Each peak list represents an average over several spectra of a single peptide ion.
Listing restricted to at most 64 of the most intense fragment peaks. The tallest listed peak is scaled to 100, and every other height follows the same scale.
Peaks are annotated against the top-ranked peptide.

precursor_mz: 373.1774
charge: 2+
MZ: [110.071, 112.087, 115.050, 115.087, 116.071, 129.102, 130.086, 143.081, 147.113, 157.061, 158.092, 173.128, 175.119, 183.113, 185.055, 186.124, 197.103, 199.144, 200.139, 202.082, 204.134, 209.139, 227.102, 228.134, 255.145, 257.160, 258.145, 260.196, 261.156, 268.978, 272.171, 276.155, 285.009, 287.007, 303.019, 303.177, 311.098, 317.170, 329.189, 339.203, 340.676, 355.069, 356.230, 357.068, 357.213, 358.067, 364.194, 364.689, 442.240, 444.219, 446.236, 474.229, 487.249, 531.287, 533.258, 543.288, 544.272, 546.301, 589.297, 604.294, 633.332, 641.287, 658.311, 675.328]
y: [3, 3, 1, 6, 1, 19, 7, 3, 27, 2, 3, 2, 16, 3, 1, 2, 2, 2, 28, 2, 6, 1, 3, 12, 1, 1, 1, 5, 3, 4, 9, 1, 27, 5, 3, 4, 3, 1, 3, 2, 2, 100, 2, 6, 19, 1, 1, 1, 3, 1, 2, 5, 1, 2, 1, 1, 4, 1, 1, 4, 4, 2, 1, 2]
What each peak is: 147.113 y1, 129.102 y1-H2O, 130.086 y1-NH3, 544.272 y5, 641.287 y6-NH3, 202.082 b2, 658.311 y6, 487.249 y4, 185.055 b2-NH3, 276.155 y2, 258.145 y2-H2O
Sequence: SNGNPEK (0.90)
Theoretical neutral mass: 744.3402 Da
Share of listed intensity explained: 17%
Bonds covered: 5 of 6

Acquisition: Species: Escherichia coli. The method of fragmentation was HCD.